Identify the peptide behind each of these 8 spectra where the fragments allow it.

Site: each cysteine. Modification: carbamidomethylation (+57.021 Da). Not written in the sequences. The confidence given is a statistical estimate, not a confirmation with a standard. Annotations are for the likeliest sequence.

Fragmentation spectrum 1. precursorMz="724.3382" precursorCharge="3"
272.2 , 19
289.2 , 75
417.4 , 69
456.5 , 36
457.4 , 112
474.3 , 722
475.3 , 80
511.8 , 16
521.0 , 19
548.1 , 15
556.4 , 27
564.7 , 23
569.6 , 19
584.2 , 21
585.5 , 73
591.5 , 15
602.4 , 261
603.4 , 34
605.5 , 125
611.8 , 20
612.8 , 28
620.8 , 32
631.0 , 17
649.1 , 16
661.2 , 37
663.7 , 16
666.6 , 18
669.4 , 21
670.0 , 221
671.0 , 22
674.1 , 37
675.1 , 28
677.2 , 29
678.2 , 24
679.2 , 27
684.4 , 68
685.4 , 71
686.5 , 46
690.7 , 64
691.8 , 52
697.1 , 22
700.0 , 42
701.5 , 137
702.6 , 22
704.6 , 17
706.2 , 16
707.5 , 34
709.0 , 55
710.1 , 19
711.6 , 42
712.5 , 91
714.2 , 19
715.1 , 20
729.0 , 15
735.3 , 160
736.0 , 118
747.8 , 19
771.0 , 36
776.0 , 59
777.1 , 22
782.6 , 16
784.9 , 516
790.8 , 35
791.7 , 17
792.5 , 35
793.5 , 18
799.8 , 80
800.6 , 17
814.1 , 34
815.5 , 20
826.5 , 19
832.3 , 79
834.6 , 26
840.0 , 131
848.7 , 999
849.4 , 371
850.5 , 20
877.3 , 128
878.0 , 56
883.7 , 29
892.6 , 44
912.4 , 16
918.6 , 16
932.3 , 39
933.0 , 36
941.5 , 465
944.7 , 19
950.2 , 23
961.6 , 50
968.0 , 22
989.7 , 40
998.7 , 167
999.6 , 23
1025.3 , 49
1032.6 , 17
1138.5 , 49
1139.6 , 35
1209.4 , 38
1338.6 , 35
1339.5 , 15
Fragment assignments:
289.2 y2
417.4 y3
474.3 y4
602.4 y5
701.5 y6
961.6 y8
1032.6 y9
1138.5 b9
605.5 b10^2
1338.6 b11
670.0 b11^2
735.3 b12^2
784.9 b13^2
848.7 b14^2
877.3 b15^2
941.5 b16^2
998.7 b17^2
815.5 y7-NH3
840.0 b14-H2O^2
892.6 b16-H3PO4^2
475.3 y4+i
603.4 y5+i
702.6 y6+i
1139.6 b9+i
1339.5 b11+i
Putative peptide: T(+79.97)RTSQEELLAEMVQGQNR at M+1
ID confidence: fairly high, 90%
Formula: C84H145N28O35PS

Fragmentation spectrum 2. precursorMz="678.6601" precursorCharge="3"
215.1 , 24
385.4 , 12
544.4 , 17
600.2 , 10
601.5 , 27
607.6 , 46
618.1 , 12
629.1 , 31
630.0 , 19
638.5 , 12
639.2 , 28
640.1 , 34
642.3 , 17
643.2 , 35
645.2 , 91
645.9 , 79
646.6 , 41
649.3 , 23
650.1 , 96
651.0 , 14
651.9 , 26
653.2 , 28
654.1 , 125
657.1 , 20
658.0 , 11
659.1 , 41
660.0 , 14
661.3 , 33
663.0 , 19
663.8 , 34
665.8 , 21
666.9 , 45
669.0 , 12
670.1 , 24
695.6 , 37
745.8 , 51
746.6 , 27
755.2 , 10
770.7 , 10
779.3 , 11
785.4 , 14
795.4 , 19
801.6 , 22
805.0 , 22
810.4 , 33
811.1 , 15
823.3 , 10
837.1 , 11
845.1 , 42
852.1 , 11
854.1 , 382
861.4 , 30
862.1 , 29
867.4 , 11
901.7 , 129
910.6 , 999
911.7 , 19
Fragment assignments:
651.9 y12^2
695.6 y13^2
745.8 y14^2
810.4 y15^2
854.1 y16^2
910.6 y17^2
215.1 b2
646.6 y13-H3PO4^2
805.0 y16-H3PO4^2
861.4 y17-H3PO4^2
645.2 b6 or y18^3
Putative peptide: TLLSETSSQSSKS(+79.97)PSLSSK
ID confidence: low, 50%
Other possibilities: TLLSETSSQSSKSPSLS(+79.97)SK, very low, 20%; TLLSETSSQSSKSPS(+79.97)LSSK, very low, 15%
Species: Mus musculus

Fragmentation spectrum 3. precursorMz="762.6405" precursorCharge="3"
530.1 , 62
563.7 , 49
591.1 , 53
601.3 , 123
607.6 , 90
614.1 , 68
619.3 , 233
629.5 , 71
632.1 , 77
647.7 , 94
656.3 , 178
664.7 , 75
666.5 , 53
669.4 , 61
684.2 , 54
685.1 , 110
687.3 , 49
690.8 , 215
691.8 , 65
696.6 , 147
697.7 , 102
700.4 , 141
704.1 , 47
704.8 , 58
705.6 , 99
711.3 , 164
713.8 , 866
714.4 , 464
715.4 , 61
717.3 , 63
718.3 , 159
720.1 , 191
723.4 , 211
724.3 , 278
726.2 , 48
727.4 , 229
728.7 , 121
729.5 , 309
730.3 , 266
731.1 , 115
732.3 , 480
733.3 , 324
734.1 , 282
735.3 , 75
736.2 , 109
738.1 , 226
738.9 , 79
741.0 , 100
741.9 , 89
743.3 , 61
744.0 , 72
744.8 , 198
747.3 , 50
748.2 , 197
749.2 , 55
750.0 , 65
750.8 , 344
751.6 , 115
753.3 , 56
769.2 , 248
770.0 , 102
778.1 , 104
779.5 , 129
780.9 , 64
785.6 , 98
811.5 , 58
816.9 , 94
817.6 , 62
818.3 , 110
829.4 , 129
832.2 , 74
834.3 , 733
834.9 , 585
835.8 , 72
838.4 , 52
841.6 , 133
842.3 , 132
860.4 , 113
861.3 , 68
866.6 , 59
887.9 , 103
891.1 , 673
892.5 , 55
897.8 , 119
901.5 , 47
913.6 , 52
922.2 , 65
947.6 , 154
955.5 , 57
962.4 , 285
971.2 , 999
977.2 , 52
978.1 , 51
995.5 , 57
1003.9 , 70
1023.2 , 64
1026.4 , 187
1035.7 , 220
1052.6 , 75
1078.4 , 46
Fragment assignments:
700.4 y6
829.4 y7
656.3 y11^2
713.8 y12^2
778.1 y13^2
834.3 y14^2
891.1 y15^2
971.2 y16^2
1035.7 y17^2
619.3 b5
732.3 b6
860.4 b7
729.5 b12^2
744.8 b13-H3PO4^2
861.3 b7+i
Putative peptide: DTECLLQDSS(+79.97)DIEAMEGHR
ID confidence: low, 60%
Other possibilities: DTECLLQDS(+79.97)SDIEAMEGHR, low, 40%
Species: Mus musculus

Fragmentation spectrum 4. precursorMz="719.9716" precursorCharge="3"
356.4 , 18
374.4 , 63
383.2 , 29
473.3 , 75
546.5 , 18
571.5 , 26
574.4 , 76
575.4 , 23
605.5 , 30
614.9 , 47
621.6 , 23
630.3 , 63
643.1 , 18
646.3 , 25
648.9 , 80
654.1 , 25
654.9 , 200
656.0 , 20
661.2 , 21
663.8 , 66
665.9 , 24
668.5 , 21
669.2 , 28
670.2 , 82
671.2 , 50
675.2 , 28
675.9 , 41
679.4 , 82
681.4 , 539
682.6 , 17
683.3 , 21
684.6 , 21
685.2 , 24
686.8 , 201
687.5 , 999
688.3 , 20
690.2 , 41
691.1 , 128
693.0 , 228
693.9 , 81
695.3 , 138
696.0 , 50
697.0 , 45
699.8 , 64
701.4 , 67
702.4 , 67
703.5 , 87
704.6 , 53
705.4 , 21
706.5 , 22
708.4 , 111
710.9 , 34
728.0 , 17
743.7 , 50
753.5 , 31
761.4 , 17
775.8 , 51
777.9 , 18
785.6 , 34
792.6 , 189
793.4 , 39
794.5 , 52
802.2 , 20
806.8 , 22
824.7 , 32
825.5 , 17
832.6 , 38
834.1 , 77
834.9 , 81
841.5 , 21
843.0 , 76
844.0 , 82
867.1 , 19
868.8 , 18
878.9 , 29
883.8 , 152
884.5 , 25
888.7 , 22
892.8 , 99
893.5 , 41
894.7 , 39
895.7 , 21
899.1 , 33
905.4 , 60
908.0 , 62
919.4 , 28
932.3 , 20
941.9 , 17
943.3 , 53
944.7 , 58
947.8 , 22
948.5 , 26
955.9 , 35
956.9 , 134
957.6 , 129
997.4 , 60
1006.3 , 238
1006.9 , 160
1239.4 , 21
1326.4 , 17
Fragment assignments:
374.4 y3
473.3 y4
574.4 y5
703.5 y6
919.4 y8
665.9 y11^2
383.2 b3
943.3 b7
1239.4 b9
1326.4 b10
792.6 b12^2
892.8 b14^2
956.9 b15^2
1006.3 b16^2
571.5 b9-H3PO4^2
614.9 b10-H3PO4^2
654.9 b10-H2O^2
679.4 b11-H3PO4^2
743.7 b12-H3PO4^2
794.5 b13-H3PO4^2
883.8 b14-H2O^2
908.0 b15-H3PO4^2
957.6 b16-H3PO4^2
687.5 parent-H3PO4^3
575.4 y5+i
Putative peptide: RIIYDS(+79.97)DS(+79.97)ESEETVQVK
ID confidence: fairly high, 90%
Formula: C84H138N22O40P2
Species: Mus musculus

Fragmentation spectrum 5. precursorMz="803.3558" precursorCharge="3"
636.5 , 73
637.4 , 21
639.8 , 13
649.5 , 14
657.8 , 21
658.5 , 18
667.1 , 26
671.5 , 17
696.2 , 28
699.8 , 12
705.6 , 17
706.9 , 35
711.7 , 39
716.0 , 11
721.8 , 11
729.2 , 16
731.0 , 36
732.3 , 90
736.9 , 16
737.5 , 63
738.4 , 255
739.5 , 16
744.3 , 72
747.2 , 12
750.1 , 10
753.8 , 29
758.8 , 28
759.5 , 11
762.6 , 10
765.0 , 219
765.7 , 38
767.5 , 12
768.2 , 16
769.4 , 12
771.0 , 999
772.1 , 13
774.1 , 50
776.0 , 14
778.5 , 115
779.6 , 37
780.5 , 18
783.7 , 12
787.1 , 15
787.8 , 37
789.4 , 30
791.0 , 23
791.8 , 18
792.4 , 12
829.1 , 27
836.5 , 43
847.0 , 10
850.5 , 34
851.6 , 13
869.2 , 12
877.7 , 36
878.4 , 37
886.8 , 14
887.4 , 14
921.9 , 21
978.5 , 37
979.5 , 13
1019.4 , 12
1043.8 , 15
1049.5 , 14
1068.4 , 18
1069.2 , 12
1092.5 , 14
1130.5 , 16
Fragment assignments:
636.5 y5
737.5 y6
850.5 y7
978.5 y9
744.3 b14^2
836.5 b16^2
731.0 b15-H3PO4^2
771.0 parent-H3PO4^3
637.4 y5+i
851.6 y7+i
979.5 y9+i
Putative peptide: SHS(+79.97)RQAS(+79.97)TDAGTAGALTPQHVR
ID confidence: very low, 25%
Other possibilities: SHS(+79.97)RQAST(+79.97)DAGTAGALTPQHVR, very low, 15%; S(+79.97)HSRQAS(+79.97)TDAGTAGALTPQHVR, very low, 10%; S(+79.97)HS(+79.97)RQASTDAGTAGALTPQHVR, very low, 10%

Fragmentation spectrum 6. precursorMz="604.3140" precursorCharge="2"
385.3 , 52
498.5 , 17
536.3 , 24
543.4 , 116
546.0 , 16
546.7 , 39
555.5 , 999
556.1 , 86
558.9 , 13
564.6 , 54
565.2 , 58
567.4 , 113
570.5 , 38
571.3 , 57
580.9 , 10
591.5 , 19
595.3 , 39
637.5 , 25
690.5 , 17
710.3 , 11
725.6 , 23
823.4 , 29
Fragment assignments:
543.4 y5
823.4 y7
385.3 b3
725.6 y7-H3PO4
567.4 b5-H3PO4
637.5 a5
555.5 parent-H3PO4^2
595.3 parent-H2O^2
Putative peptide: RIDIS(+79.97)PSALR
ID confidence: fairly high, 85%
Formula: C48H87N16O18P
Species: Mus musculus

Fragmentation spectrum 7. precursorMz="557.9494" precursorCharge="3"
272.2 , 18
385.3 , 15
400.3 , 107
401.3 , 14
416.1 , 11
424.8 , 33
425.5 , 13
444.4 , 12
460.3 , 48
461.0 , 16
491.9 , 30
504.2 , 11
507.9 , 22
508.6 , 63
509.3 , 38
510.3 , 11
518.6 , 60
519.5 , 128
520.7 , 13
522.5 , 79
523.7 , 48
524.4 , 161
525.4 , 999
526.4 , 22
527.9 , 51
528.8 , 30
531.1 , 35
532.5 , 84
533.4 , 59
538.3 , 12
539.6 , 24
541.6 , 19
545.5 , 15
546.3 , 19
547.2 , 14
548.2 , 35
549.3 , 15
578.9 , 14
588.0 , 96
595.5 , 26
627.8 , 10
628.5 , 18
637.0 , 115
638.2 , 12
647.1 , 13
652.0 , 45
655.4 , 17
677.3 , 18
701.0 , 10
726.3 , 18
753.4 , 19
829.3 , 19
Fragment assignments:
637.0 y11^2
400.3 b3
424.8 b7^2
460.3 b8^2
539.6 y10-H3PO4^2
595.5 b11-H3PO4^2
652.0 b12-H3PO4^2
588.0 y11-H3PO4^2 or y10^2
525.4 parent-H3PO4^3
401.3 b3+i
Putative peptide: RKDPLTHASNS(+79.97)LPR
ID confidence: medium, 70%
Other possibilities: RKDPLTHAS(+79.97)NSLPR, very low, 30%
Species: Mus musculus

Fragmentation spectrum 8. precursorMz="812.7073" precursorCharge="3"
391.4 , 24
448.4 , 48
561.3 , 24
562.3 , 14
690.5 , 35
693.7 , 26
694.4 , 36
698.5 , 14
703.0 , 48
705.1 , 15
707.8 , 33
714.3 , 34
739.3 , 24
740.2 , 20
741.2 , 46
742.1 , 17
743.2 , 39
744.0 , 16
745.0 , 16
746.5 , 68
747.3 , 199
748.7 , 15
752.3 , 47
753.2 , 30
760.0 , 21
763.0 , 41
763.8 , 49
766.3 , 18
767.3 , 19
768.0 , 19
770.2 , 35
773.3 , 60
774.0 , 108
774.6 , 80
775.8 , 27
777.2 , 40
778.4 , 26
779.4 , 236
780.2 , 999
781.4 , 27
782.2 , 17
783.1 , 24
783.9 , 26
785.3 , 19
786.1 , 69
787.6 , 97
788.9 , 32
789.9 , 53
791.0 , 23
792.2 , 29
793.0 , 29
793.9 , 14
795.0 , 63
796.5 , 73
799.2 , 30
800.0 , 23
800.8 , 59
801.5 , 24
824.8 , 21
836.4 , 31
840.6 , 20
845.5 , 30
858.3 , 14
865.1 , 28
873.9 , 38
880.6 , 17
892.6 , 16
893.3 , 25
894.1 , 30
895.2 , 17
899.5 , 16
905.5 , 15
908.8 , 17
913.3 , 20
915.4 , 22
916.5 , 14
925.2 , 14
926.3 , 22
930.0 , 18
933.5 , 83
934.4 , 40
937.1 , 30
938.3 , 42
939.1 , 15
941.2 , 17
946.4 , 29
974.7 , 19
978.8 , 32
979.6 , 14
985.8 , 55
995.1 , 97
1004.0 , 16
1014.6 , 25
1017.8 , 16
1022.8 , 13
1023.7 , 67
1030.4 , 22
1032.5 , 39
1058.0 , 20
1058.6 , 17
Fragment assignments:
448.4 y4
561.3 y5
690.5 y6
747.3 y7
933.5 y9
995.1 b20^2
796.5 b17-H3PO4^2
780.2 parent-H3PO4^3
Putative peptide: SARSS(+79.97)PPPLSGASEVDAGELGSER
ID confidence: low, 55%
Other possibilities: SARS(+79.97)SPPPLSGASEVDAGELGSER, very low, 10%; S(+79.97)ARSSPPPLSGASEVDAGELGSER, very low, 10%; SARSSPPPLS(+79.97)GASEVDAGELGSER, very low, 5%

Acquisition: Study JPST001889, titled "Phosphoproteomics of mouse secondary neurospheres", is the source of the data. Origin (species): Mus musculus. Proteins extracted from secondary neurospheres, digested, phosphopeptides enriched by HAMMOC (hydroxy acid-modified metal oxide chromatography), label-free nanoLC-MS/MS on LTQ Orbitrap, Mascot search, phosphopeptide peak areas clustered. For digestion, trypsin was used. Acquired on LTQ Orbitrap. Low-resolution MS/MS; allow 0.5 m/z on fragment masses.